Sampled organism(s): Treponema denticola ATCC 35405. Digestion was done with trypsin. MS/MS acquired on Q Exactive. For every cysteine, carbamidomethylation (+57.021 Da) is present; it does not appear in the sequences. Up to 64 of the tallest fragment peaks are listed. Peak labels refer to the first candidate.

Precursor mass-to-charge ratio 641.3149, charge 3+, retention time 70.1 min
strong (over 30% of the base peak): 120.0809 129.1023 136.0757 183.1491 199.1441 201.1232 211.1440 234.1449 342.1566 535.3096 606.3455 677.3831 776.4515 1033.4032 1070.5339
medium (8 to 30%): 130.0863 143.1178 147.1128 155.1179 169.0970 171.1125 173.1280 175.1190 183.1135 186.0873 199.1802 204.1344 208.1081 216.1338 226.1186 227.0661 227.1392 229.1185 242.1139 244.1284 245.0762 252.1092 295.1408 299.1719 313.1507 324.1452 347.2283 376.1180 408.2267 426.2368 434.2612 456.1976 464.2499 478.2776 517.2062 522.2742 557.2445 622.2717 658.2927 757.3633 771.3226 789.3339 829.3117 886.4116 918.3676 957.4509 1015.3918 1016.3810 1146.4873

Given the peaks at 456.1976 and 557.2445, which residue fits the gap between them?
The observed gap, 101.0469, agrees with the residue mass of threonine (T), 101.0477.

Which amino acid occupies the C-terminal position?
K, lysine.

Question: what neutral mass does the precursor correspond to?
With 1.00728 as the proton mass, (m/z − 1.00728) × 3 = 1920.923 Da.

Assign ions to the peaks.
- 147.11: y1
- 234.14: y2
- 347.23: y3
- 434.26: y4
- 535.31: y5
- 606.35: y6
- 677.38: y7
- 776.45: y8
- 342.16: b3
- 456.20: b4
- 557.24: b5
- 658.29: b6
- 789.33: b7
- 1033.40: b9
- 517.21: b9++
- 1146.49: b10
- 129.10: y1-H2O
- 130.09: y1-NH3
- 216.13: y2-H2O
- 324.15: b3-H2O
- 771.32: b7-H2O
- 1015.39: b9-H2O
- 1016.38: b9-NH3
- 143.12: internal VA-CO
- 171.11: internal VA
- 173.13: internal SL-CO
- 183.11: internal SL-H2O
- 201.12: internal SL
- 226.12: internal AAT-H2O
- 227.07: internal ED-H2O
- 229.12: internal DI
- 244.13: internal AAT
- 245.08: internal ED
- 252.11: internal HN
- 376.12: internal MED
- 120.08: F immonium

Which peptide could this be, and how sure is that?
GFHNTTMEDIVAATSLSK - firm, 99%

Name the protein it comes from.
Transcriptional regulator, TetR family (TDE_0332, Q73QW1), residues 28 to 45.

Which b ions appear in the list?
b3, b4, b5, b6, b7, b9 and b10.

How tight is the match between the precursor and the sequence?
The expected m/z is 641.3157, making the error -1.2 ppm.

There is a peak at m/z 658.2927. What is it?
m/z 658.2927 is due to b6, that is, the first 6 residues (GFHNTT), charge 1+.